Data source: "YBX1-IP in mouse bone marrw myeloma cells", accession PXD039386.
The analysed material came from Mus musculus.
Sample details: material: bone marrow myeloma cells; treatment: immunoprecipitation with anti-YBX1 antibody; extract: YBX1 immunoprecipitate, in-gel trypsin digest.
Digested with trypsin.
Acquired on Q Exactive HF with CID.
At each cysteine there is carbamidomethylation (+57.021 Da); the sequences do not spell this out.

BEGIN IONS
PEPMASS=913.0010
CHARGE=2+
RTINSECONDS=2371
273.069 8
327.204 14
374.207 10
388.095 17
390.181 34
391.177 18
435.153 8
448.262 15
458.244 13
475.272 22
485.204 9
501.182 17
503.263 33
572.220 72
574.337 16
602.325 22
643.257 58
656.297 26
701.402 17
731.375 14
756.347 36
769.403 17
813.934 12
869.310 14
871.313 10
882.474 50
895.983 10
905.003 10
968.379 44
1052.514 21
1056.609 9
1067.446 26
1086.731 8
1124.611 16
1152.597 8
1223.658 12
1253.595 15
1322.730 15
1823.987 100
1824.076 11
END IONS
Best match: FQNIVVEILIENHEK
Chance of being right: 99%
Not ruled out: none
Mods: none | Formula: C83H133N21O25 | Theoretical neutral mass: 1823.9781 Da | Backbone bonds with an ion: 7 of 14 | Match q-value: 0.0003 | Precursor neutral mass: 1823.987 Da | Order taken from the database: F1-N3, E7-I8, E11-K15
Peak annotations: 656.297 y5 | 882.474 y7 | 1124.611 y9 | 1223.658 y10 | 1322.730 y11 | 390.181 b3 | 503.263 b4 | 602.325 b5 | 701.402 b6 | 1056.609 b9 | 574.337 a5 | 327.204 internal NIV